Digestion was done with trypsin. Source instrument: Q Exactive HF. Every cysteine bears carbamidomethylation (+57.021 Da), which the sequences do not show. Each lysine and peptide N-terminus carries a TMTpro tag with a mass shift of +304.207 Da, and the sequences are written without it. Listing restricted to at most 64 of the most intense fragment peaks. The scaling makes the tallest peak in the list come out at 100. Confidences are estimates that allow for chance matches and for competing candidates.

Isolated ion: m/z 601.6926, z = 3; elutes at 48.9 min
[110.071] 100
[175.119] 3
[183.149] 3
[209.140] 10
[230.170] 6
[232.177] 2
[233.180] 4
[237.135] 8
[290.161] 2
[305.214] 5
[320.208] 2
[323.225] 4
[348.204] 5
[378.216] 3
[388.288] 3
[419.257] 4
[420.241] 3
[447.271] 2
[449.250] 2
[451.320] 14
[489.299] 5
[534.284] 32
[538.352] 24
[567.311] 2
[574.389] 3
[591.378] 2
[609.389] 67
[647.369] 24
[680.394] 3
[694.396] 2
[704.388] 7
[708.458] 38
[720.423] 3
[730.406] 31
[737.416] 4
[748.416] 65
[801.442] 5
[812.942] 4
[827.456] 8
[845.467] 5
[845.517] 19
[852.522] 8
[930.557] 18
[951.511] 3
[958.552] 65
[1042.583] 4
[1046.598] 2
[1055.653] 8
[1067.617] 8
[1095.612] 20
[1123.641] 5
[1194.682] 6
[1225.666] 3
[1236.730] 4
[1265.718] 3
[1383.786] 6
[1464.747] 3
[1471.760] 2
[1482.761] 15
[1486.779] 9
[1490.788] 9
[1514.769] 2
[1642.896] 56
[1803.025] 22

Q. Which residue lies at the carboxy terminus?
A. Lysine, i.e. K.

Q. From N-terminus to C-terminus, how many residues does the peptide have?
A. 11 residues long.

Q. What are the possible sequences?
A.
* NDITPLHVASK (99%)

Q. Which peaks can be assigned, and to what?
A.
H immonium 110.071
y3 609.389
b6 958.552
b4 748.416
y4 708.458
b2 534.284
b4-H2O 730.406
y2 538.352
b3 647.369
b7 1095.612
y5 845.517
a6 930.557
y1 451.320
int HV-CO 209.140
b5-H2O 827.456
y7 1055.653
a7 1067.617
int HV 237.135
b8 1194.682
int PLH 348.204
cleaved tag 305.214
b5 845.467
b1 419.257
a4 720.423
b9 1265.718
y3-H2O 591.378
int TPLH 449.250
int PLHV 447.271

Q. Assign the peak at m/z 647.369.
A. m/z 647.369 is identified as b3, representing the first 3 residues (NDI), charge 1+.

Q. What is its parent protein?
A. Ankyrin-3 (Ank3, O70511), residues 275 to 285 (shared; other genes: 1).

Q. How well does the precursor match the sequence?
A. From the calculated m/z, 601.6922, an error of +0.7 ppm follows.